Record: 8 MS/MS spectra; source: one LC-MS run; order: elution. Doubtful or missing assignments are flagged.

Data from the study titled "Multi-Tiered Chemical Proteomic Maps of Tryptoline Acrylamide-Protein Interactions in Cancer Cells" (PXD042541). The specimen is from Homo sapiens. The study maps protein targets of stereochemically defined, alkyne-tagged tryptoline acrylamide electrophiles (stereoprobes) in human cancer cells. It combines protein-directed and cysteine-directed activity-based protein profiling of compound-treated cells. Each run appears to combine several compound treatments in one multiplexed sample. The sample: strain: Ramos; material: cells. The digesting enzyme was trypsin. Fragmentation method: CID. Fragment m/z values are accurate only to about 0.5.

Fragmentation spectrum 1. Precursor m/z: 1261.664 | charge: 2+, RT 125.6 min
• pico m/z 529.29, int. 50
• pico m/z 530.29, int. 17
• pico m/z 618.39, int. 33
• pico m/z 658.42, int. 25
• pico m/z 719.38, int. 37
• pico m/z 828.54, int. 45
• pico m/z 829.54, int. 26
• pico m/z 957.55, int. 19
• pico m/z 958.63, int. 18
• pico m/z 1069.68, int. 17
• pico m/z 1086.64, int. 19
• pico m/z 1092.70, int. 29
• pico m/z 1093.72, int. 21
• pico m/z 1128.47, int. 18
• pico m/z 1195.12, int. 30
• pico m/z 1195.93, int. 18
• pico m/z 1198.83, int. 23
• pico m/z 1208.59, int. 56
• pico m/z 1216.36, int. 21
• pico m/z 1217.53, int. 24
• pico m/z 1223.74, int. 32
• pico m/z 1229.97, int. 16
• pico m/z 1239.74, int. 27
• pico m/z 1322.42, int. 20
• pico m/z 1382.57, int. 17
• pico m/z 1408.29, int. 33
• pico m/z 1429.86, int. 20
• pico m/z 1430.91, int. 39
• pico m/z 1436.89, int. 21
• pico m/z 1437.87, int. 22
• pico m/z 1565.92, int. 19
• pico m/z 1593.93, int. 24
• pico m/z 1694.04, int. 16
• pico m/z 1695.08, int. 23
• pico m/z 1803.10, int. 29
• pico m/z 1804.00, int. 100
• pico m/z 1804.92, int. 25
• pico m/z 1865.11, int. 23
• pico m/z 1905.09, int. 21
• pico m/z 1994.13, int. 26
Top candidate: [TMTpro]-GGAQTPLYC[Carbamidomethyl]ALQ[Deamidated]EGIEPLSGR
Estimated confidence: 85%
Bond coverage: 9 of 20
Peaks accounted for:
1804.00,y16
529.29,y5
828.54,y8
1430.91,y13
719.38,b5
618.39,b4
1092.70,b8
1994.13,b16
829.54,y8 M+1
658.42,y6
1804.92,y16 M+1
1593.93,y14
1865.11,b15
1695.08,b13
1437.87,b11 M+1
1905.09,y17
1093.72,b8 M+1
1436.89,b11
1565.92,b12
1086.64,y10
957.55,y9
530.29,y5 M+1
1069.68,y10-NH3

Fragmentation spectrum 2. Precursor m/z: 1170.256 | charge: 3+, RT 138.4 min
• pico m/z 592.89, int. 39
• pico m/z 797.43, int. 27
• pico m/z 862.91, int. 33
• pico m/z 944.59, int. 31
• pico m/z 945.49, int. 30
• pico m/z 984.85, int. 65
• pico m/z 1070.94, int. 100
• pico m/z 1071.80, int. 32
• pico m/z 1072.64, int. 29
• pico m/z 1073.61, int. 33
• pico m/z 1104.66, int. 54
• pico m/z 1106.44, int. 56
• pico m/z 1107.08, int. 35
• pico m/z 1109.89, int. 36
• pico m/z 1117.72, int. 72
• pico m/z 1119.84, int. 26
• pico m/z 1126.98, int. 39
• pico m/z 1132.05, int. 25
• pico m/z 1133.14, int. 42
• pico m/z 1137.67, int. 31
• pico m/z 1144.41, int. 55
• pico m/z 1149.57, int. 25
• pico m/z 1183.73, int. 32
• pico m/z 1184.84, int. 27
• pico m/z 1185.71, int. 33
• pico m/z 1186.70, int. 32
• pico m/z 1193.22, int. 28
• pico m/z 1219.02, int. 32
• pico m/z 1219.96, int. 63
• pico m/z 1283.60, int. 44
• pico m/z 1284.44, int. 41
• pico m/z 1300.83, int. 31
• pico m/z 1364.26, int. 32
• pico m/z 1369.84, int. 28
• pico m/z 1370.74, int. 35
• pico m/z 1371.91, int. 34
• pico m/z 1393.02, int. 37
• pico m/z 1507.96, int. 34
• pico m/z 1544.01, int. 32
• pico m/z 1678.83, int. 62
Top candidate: [TMTpro]-K[TMTpro]SPMMPEN[Deamidated]AENEGDALLQFTAEFSSR
Estimated confidence: 65%
Not ruled out: [TMTpro]-K[TMTpro]SPMMPENAEN[Deamidated]EGDALLQFTAEFSSR - 10%
The doubt is over which residue is modified.
Peaks accounted for (top candidate):
1070.94,b14^2+
1283.60,b18^2+
1185.71,y10
862.91,b10^2+
1219.02,b17^2+
1183.73,b5
944.59,y8
1369.84,y12
1184.84,b5 M+1
797.43,y7

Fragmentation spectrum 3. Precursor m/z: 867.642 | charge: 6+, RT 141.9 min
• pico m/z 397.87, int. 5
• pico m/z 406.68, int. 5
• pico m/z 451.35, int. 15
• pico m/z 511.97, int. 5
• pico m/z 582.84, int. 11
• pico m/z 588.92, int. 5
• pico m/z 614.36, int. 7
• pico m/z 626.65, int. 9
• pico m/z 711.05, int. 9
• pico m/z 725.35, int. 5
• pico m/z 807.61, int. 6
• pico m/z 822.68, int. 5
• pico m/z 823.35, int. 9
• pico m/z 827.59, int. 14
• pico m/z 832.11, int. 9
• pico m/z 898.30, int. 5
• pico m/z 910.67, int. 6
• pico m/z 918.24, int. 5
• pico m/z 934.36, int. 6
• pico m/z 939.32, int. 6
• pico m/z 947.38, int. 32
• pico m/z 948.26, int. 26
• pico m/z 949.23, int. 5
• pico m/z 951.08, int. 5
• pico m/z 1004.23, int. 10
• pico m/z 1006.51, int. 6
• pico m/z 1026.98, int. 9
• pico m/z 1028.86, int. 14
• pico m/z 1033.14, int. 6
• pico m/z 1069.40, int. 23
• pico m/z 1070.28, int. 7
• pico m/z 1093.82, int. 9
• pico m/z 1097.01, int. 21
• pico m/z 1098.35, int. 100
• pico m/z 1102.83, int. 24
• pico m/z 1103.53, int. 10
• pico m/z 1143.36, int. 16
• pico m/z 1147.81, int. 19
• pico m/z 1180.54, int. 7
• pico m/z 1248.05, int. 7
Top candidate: [TMTpro]-VLQNGGDK[TMTpro]LETMPLYLEDDIRPDIK[TMTpro]DDIYDPTYK[TMTpro] via the M+1 peak
Estimated confidence: 50%
Not ruled out: [TMTpro]-VLQN[Deamidated]GGDK[TMTpro]LETMPLYLEDDIRPDIK[TMTpro]DDIYDPTYK[TMTpro] - 10%; [TMTpro]-PDPNSSSFK[TMTpro]K[TMTpro]PTGEMNIASGC[Carbamidomethyl]PVFVAQTVLENGTYIK[TMTpro] - 10%
Peaks accounted for (top candidate):
1102.83,y22^3+
451.35,y1
1004.23,b21^3+
711.05,b8^2+
832.11,b10^2+
614.36,y2
406.68,y4^2+

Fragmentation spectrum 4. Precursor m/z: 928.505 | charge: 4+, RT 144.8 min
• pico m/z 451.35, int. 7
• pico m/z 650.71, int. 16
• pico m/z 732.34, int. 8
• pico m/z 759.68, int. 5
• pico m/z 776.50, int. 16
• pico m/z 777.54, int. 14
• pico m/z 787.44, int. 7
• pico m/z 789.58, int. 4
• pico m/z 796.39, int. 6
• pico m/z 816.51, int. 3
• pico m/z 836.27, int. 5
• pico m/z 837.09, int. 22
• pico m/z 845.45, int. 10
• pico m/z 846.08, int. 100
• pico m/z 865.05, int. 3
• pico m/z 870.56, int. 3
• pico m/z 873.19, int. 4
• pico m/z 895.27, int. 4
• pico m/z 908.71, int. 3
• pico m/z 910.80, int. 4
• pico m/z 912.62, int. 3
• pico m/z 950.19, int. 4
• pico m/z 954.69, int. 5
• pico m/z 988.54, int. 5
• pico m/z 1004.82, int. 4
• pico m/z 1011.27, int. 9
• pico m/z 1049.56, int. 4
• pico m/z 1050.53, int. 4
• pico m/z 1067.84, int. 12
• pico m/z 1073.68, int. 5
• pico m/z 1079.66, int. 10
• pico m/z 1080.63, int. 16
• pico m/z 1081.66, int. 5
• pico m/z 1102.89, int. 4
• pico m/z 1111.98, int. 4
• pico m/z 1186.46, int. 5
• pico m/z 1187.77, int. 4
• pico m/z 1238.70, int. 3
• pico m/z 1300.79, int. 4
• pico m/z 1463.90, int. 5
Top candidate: [TMTpro]-EVPRN[Deamidated]DINIYPEYILPGIAHLAQDDATIVR
Estimated confidence: 20%
Not ruled out: [TMTpro]-EVPRNDIN[Deamidated]IYPEYILPGIAHLAQDDATIVR - 5%
The doubt is over which residue is modified.
Peaks accounted for (top candidate):
1067.84,b15^2+
845.45,y16^2+
451.35,b5^2+
988.54,y9
1238.70,y11

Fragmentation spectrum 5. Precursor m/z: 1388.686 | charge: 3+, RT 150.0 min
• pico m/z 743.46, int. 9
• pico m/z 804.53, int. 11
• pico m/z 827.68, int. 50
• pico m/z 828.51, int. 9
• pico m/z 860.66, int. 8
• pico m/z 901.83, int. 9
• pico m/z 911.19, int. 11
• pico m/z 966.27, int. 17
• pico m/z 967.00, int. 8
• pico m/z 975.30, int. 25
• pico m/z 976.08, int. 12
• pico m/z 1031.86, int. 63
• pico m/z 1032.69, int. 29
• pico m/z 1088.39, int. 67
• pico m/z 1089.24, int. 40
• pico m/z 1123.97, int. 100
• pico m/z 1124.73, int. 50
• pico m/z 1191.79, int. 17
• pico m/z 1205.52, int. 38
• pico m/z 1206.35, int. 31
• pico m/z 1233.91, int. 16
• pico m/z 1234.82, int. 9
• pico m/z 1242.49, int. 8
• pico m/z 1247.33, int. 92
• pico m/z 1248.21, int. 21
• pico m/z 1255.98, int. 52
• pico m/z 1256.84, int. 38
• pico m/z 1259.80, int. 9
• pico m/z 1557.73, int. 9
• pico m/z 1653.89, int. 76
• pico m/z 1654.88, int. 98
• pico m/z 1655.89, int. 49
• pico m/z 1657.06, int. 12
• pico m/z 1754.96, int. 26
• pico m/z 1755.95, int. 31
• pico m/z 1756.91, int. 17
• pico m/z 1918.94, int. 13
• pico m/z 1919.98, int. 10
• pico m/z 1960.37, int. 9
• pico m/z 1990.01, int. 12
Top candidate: [TMTpro]-HGIGLSTSSDSEMITQLLAYTPPQEQDDTPDWVAR via the M+1 peak
Estimated confidence: 60%
Not ruled out: [TMTpro]-HGIGLSTSSDSEMITQ[Deamidated]LLAYTPPQEQDDTPDWVAR - 10%; [TMTpro]-HGIGLSTSSDSEMITQLLAYTPPQEQ[Deamidated]DDTPDWVAR - 5%
Peaks accounted for (top candidate):
1123.97,b19^2+
1653.89,y14
1088.39,b18^2+
1031.86,b17^2+
1255.98,b21^2+
827.68,y14^2+
1205.52,b20^2+
1755.95,y15 M+1
1754.96,y15
975.30,b16^2+
911.19,b15^2+
1259.80,b10
743.46,y6
860.66,b14^2+

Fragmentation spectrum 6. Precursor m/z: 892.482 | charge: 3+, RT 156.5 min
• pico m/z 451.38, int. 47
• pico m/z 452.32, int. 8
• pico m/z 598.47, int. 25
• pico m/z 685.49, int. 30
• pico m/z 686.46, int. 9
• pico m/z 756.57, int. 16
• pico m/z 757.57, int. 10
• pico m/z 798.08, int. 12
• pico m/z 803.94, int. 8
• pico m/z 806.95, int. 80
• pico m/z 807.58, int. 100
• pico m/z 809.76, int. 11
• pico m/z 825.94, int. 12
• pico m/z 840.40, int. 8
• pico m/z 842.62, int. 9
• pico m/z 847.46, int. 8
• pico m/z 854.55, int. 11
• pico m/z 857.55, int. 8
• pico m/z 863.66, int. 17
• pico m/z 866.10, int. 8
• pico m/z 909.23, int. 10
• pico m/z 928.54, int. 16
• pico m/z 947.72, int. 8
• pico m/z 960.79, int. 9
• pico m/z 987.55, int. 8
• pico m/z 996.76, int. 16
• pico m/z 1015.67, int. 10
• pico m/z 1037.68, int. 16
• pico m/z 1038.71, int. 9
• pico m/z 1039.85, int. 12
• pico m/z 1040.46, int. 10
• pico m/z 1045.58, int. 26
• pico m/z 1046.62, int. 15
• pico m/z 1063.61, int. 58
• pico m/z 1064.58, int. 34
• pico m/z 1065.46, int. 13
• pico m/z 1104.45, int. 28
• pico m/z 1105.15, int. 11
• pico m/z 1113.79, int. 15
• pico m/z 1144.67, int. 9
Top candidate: VTTFVSEDALPETTFPALASFK[TMTpro]
Estimated confidence: 90%
Bond coverage: 7 of 21
Peaks accounted for:
806.95,y12^2+
1063.61,b10
451.38,y1
685.49,y3
1045.58,b10-H2O
598.47,y2
863.66,y13^2+
756.57,y4
1037.68,y7
1046.62,b10-H2O M+1
1039.85,b20^2+
854.55,y13-H2O^2+
757.57,y4 M+1
960.79,b18^2+
1038.71,y7 M+1
686.46,y3 M+1
452.32,y1 M+1
947.72,y15-H2O^2+

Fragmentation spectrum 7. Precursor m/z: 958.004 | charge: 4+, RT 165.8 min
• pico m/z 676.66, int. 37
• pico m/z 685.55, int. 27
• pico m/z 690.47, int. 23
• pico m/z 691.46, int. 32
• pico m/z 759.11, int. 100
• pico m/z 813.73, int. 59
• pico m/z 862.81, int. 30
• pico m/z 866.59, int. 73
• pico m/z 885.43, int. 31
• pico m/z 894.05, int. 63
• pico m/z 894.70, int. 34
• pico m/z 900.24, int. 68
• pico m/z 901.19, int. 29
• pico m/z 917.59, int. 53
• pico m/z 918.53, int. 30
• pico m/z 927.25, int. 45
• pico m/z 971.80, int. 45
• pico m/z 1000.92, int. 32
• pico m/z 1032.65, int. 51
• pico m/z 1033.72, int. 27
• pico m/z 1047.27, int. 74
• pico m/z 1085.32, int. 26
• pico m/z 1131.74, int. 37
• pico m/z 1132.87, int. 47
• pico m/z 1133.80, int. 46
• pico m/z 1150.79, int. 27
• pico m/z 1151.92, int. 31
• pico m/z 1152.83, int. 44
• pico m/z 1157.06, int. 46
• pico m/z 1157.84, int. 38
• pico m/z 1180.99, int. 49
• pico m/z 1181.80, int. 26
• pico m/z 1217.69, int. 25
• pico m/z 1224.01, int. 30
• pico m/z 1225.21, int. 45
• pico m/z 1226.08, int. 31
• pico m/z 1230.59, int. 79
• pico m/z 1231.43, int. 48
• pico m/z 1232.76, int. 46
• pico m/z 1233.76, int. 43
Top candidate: [TMTpro]-GTLDALLAGERDPWTVSSEGVHTVDQVLSEVSR via the M+1 peak
Estimated confidence: 90%
Bond coverage: 10 of 32
Peaks accounted for:
759.11,b12^2+
1230.59,b21^2+
917.59,y8
1032.65,y9
1180.99,b20^2+
1232.76,y11
1157.06,y21^2+ or b30^3+
1233.76,y11 M+1
1131.74,y10
1000.92,b16^2+
691.46,b4
862.81,y16-H2O^2+
918.53,y8 M+1
685.55,y12^2+
1033.72,y9 M+1
690.47,y6

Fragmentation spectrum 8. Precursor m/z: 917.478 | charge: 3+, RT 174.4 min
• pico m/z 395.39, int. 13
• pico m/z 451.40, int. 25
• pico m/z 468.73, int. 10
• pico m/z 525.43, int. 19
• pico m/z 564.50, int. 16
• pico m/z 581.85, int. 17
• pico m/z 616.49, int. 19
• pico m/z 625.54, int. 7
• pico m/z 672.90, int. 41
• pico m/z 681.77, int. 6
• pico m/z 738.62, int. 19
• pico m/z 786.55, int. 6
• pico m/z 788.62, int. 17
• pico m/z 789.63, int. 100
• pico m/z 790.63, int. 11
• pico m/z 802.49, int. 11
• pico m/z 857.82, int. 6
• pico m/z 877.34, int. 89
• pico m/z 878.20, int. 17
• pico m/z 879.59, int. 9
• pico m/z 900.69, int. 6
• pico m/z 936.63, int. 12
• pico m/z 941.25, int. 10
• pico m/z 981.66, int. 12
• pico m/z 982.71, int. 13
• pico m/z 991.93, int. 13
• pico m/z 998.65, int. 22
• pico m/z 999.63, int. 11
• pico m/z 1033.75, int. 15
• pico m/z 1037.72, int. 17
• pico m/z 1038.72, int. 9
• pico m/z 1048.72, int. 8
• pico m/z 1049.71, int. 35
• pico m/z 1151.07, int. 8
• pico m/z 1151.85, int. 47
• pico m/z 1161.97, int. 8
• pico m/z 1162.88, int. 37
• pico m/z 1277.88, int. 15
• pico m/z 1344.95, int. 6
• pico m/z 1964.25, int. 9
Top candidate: IDLNEALTQPVYDQIDPVFGSIFR
Estimated confidence: 60%
Peaks accounted for:
877.34,y15^2+
998.65,b9
1037.72,y9
982.71,y17-H2O^2+
991.93,y17^2+
999.63,b9 M+1
941.25,y16^2+
1038.72,y9 M+1
857.82,b15^2+